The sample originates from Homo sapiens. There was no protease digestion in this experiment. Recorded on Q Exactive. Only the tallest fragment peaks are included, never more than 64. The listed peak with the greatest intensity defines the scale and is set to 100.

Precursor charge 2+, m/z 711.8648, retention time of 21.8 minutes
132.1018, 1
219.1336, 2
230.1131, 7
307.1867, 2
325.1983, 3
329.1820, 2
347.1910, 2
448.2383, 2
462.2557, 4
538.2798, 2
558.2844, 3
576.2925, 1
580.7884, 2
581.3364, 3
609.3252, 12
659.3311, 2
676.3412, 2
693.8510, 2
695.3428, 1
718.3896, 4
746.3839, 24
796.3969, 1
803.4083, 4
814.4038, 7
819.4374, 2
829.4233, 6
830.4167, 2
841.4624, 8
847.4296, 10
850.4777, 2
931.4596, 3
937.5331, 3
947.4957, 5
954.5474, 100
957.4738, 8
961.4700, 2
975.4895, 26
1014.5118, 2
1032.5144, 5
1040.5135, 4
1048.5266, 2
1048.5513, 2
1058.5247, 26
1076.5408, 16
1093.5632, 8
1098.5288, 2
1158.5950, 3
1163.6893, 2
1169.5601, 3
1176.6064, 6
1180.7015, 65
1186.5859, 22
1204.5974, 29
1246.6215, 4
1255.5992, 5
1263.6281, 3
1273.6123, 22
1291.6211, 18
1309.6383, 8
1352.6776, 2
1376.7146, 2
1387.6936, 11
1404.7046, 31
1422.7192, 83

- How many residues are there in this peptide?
  A total of 12 residues.

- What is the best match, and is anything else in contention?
  * APRHFHTQTQSL (near certain, 99%)

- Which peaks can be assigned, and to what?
  132.10 y1, 219.13 y2, 347.19 y3, 448.24 y4, 576.29 y5, 814.40 y7, 961.47 y8, 1098.53 y9, 676.34 y11²⁺, 325.20 b3, 462.26 b4, 609.33 b5, 746.38 b6, 847.43 b7, 975.49 b8, 1076.54 b9, 1204.60 b10, 1291.62 b11, 329.18 y3-H2O, 558.28 y5-H2O, 659.33 y6-H2O, 796.40 y7-H2O, 307.19 b3-H2O, 829.42 b7-H2O, 957.47 b8-H2O, 1058.52 b9-H2O, 1186.59 b10-H2O, 1273.61 b11-H2O, 718.39 a6, 819.44 a7, 947.50 a8, 1176.61 a10, 1263.63 a11, 1422.72 prec

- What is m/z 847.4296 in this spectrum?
  For m/z 847.4296, the assignment is b7: the first 7 residues (APRHFHT), charge 1+.

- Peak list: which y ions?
  y1, y2, y3, y4, y5, y7, y8, y9 and y11.